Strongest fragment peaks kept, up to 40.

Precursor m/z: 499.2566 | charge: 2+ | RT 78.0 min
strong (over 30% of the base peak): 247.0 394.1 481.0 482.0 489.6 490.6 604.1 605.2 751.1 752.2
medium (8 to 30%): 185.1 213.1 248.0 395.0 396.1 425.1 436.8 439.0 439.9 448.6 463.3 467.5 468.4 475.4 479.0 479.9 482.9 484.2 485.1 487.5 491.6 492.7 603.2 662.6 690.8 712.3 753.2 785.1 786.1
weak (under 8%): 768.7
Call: VLYEVFPM, 0.25; else another sequence or form, 0.75
Measured neutral mass: 996.499 Da
Fragment annotation: 185.1 -> a2 | 213.1 -> b2 | 247.0 -> y2 | 394.1 -> y3 | 395.0 -> y3+i | 490.6 -> p-18^2 | 604.1 -> b5 | 605.2 -> b5+i | 751.1 -> b6 | 752.2 -> b6+i | 785.1 -> y6 | 786.1 -> y6+i

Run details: Peptides were generated by digestion with trypsin. Note that fragmentation was by CID. The fragment scans are low resolution (about ±0.5 m/z).